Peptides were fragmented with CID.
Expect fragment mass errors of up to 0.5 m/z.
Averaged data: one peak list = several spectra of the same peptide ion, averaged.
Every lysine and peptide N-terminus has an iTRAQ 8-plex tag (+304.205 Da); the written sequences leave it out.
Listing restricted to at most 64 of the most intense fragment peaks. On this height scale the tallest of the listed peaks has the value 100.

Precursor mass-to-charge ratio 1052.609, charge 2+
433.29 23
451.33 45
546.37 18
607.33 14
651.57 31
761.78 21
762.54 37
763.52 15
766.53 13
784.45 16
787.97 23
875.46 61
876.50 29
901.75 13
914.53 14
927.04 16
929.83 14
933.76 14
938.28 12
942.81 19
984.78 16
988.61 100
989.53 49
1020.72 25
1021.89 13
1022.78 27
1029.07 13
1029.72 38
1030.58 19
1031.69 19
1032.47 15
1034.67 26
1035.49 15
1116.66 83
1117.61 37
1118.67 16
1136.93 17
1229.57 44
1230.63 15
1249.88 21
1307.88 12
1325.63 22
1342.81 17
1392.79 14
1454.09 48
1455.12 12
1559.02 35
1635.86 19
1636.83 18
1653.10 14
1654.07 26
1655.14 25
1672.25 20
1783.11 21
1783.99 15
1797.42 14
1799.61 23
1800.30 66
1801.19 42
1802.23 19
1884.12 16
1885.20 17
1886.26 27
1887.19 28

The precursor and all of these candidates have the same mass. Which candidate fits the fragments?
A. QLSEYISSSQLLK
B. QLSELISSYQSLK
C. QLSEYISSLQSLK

The answer is B.

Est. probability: 0.99
Ion assignments:
b1: 433.29
y1: 451.33
b2: 546.37
y3: 651.57
b4: 762.54
b4 isotope: 763.52
b5: 875.46
b5 isotope: 876.50
y5: 942.81
b6: 988.61
b6 isotope: 989.53
y6: 1029.72
y6 isotope: 1030.58
y7: 1116.66
y7 isotope: 1117.61
y8: 1229.57
y8 isotope: 1230.63
b9-H2O: 1307.88
b9: 1325.63
y9: 1342.81
b10: 1454.09
b10 isotope: 1455.12
y11: 1559.02
b12-H2O: 1635.86
b12-H2O isotope: 1636.83
b12 or y12-H2O: 1654.07
y12: 1672.25